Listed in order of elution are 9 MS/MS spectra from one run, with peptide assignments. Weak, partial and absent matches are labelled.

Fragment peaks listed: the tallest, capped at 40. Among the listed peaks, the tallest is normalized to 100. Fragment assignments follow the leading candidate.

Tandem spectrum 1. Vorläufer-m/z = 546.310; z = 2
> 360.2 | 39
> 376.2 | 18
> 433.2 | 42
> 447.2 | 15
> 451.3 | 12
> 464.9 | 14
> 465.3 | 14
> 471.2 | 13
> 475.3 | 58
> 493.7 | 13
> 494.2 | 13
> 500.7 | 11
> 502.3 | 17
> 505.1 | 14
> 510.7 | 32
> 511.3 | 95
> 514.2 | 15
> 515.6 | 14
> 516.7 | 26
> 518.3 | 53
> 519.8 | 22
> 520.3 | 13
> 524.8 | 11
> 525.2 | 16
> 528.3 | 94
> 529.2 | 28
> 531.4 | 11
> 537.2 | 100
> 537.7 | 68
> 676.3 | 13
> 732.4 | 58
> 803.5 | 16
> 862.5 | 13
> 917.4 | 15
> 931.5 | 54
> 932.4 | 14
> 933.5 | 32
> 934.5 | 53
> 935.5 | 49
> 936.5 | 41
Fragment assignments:
537.2  precursor-H2O++
732.4  b4+
360.2  y3+
376.2  b1+
803.5  b5+
917.4  b6+
471.2  y4-H2O+
Peptide: [TMTpro]-ANLEANR
Certainty: 60%
Could also be: none found
Neutral mass: 1090.605 Da

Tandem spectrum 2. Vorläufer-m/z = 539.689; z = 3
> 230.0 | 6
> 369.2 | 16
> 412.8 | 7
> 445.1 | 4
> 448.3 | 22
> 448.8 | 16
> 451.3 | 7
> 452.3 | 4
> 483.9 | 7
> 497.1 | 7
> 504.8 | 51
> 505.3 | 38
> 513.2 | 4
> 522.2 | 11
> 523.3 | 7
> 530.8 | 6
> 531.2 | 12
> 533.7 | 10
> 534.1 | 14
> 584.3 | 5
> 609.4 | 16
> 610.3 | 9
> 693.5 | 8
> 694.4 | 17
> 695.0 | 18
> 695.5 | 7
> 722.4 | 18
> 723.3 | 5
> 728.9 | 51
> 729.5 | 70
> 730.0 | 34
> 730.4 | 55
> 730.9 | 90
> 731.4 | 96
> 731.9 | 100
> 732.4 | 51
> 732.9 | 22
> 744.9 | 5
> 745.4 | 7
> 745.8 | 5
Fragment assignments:
504.8  b4++
448.3  b3++
722.4  y4+
369.2  b1++
609.4  y3+
533.7  precursor-H2O+++
451.3  y1+
412.8  b2++
723.3  y4+ isotope
Peptide: [TMTpro]-K[TMTpro]SALASK[TMTpro]
Certainty: 90%
Could also be: none found
Bond coverage: 5 of 6 | Protein's organism: Streptomyces formicae | Neutral mass: 1616.045 Da

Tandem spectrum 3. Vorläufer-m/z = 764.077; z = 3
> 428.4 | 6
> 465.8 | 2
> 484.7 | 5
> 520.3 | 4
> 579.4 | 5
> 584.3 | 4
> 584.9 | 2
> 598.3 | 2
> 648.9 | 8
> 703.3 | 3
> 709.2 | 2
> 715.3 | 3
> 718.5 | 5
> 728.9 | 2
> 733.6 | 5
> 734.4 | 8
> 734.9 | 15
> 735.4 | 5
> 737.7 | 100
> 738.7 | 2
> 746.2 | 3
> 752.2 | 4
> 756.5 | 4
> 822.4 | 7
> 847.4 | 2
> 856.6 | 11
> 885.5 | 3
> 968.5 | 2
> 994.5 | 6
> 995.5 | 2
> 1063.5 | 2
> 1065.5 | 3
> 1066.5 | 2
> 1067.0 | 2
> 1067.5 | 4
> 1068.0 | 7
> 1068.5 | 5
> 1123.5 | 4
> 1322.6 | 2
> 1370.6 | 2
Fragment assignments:
734.9  b11++
856.6  b14++
648.9  b9++
822.4  y6+
428.4  b5++
994.5  y8+
579.4  y3+
718.5  b4+
520.3  b7++
1123.5  y9+
584.3  b8++
1322.6  y11+
968.5  b6+
847.4  b14-H2O++
995.5  y8+ isotope
Peptide: [TMTpro]-AQLTHLAQEGDGGEGK[TMTpro]A
Certainty: 90%
Could also be: none found
Bond coverage: 8 of 16 | Protein's organism: Streptomyces formicae | Neutral mass: 2289.209 Da

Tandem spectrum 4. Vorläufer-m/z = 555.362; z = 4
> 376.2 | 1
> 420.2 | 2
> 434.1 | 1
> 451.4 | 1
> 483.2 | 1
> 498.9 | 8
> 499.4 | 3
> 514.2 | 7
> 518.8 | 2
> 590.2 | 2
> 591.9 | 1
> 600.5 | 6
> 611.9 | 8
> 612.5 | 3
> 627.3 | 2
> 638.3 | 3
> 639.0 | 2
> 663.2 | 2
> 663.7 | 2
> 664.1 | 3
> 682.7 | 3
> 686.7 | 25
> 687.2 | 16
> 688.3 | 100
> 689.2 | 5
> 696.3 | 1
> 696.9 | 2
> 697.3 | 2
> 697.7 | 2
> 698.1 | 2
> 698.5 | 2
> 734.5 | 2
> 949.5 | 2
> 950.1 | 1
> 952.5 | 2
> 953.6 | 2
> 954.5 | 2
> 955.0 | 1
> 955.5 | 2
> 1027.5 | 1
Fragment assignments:
498.9  y3++
611.9  b6++
600.5  y8+++
518.8  b4++
420.2  b1+
Peptide: [TMTpro]-DK[TMTpro]LAADLK[TMTpro]K[TMTpro]
Certainty: 90%
Could also be: none found
Bond coverage: 3 of 8 | Neutral mass: 2217.419 Da

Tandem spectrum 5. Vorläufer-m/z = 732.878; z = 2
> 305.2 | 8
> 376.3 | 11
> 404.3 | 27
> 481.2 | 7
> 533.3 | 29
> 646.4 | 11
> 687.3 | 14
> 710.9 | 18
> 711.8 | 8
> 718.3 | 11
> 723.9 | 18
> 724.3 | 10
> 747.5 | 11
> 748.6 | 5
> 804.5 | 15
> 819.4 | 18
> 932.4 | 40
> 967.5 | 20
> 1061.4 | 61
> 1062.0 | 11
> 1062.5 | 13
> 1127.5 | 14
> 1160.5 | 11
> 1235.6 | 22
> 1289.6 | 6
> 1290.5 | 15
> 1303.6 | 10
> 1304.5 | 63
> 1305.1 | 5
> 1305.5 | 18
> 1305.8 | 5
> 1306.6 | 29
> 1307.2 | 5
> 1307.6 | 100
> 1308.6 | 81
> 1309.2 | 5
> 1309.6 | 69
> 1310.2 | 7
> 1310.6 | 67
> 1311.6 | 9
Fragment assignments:
1061.4  y8+
932.4  y7+
533.3  b2+
404.3  b1+
967.5  b6+
723.9  precursor-H2O++
819.4  y6+
804.5  b5+
1290.5  b8+
1127.5  b7+
718.3  y5+
376.3  a1+
646.4  b3+
747.5  b4+
481.2  y3-NH3+
748.6  b4+ isotope
Peptide: [TMTpro]-VELTGYC[Carbamidomethyl]YR
Certainty: 99%
Could also be: none found
Bond coverage: 8 of 8 | Protein's organism: Streptomyces formicae | Neutral mass: 1463.741 Da

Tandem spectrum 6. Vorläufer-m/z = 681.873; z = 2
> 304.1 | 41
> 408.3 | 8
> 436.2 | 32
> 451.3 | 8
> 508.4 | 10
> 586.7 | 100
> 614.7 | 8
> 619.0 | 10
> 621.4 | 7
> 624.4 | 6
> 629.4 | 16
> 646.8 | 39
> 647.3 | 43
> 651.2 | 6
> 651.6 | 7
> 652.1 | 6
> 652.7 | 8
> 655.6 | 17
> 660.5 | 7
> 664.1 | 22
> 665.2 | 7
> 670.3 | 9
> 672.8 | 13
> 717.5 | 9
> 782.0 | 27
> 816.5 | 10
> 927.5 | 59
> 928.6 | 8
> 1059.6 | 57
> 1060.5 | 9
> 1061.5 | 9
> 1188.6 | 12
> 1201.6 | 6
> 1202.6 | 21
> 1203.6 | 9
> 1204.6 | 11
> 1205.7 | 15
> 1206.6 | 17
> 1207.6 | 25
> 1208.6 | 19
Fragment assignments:
927.5  y8+
1059.6  b7+
304.1  y2+
436.2  b1+
629.4  y5-NH3+
672.8  precursor-H2O++
1188.6  b8+
816.5  b5+
717.5  b4+
1060.5  b7+ isotope
928.6  y8+ isotope
408.3  a1+
Peptide: [TMTpro]-MPALVQDER
Certainty: 98%
Could also be: none found
Bond coverage: 5 of 8 | Neutral mass: 1361.731 Da

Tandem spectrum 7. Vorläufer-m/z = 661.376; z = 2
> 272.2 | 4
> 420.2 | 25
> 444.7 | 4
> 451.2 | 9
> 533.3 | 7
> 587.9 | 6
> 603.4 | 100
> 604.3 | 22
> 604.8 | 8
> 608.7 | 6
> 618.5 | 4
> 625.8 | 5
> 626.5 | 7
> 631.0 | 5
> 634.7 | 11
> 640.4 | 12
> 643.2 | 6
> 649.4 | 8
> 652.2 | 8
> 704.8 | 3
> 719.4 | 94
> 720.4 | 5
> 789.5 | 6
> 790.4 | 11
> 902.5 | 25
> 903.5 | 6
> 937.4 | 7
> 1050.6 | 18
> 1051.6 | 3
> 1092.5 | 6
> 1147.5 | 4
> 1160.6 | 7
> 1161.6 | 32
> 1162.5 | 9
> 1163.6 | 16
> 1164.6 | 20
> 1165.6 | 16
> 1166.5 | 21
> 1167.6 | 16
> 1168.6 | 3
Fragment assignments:
603.4  y5+
719.4  b4+
902.5  y8+
420.2  b1+
604.3  b3+
1050.6  b7+
790.4  b5+
652.2  precursor-H2O++
533.3  b2+
937.4  b6+
789.5  y7+
903.5  y8+ isotope
720.4  b4+ isotope
272.2  y2+
1147.5  b8+
1051.6  b7+ isotope
Peptide: [TMTpro]-DIADAFLPR
Certainty: 99%
Could also be: none found
Bond coverage: 8 of 8 | Protein's organism: Streptomyces formicae | Neutral mass: 1320.737 Da

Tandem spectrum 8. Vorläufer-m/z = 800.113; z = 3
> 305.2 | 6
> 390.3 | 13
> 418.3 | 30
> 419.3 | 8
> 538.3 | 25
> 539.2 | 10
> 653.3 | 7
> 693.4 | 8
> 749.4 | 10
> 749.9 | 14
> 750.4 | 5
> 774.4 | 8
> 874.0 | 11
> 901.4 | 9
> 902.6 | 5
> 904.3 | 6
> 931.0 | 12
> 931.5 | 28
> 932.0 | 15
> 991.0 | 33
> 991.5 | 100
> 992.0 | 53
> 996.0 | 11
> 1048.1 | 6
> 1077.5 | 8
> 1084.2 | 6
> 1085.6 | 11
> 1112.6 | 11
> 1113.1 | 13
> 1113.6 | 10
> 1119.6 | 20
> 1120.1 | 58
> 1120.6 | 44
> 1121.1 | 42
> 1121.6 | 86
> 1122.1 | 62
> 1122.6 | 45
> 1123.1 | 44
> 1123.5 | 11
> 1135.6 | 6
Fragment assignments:
991.5  y14++
418.3  b1+
931.5  b11++
538.3  y4+
749.9  y10++
390.3  a1+
996.0  b12++
1112.6  b14++
539.2  y4+ isotope
901.4  b5+
1077.5  b13++
693.4  y9++
419.3  b1+ isotope
653.3  y5+
902.6  b5+ isotope
Peptide: [TMTpro]-LPWAELGLK[TMTpro]EDEYAR
Certainty: 90%
Could also be: none found
Bond coverage: 8 of 14 | Protein's organism: Streptomyces formicae | Neutral mass: 2397.317 Da

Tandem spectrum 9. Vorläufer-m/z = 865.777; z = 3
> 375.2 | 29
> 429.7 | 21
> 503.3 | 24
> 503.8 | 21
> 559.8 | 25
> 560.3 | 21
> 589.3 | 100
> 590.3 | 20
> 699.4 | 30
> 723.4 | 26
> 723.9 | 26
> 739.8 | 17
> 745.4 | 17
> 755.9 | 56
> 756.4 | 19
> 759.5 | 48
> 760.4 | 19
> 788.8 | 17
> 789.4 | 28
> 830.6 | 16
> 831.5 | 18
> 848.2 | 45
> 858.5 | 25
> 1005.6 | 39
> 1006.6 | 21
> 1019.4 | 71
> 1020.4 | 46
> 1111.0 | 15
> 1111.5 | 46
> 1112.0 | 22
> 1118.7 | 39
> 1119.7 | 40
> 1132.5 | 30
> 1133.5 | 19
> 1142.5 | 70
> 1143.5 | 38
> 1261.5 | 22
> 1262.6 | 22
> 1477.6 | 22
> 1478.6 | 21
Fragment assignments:
589.3  y5+
1019.4  y9+
759.5  b4+
1020.4  y9+ isotope
1111.5  b17++
1118.7  b7+
1005.6  b6+
1132.5  y10+
375.2  y3+
789.4  b11++
723.4  b10-H2O++
559.8  b7++
858.5  b5+
503.3  b6++
1477.6  y13+
1261.5  y11+
1006.6  b6+ isotope
1478.6  y13+ isotope
590.3  y5+ isotope
760.4  b4+ isotope
1133.5  y10+ isotope
739.8  y13++
830.6  a5+
Peptide: [TMTpro]-INNIVFLDTELGDEEDVAER
Certainty: 90%
Could also be: none found
Bond coverage: 9 of 19 | Protein's organism: Streptomyces formicae | Neutral mass: 2594.309 Da

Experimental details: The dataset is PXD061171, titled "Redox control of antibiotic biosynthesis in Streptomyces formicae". The sample is from Streptomyces formicae. Recorded for this sample: material: whole-cell biomass; medium: SFM agar; time: 5 days growth. Digestion protease: trypsin. The instrument was Orbitrap Eclipse, and the fragmentation method was CID. Fragment masses are of low resolution, good to about 0.5 m/z.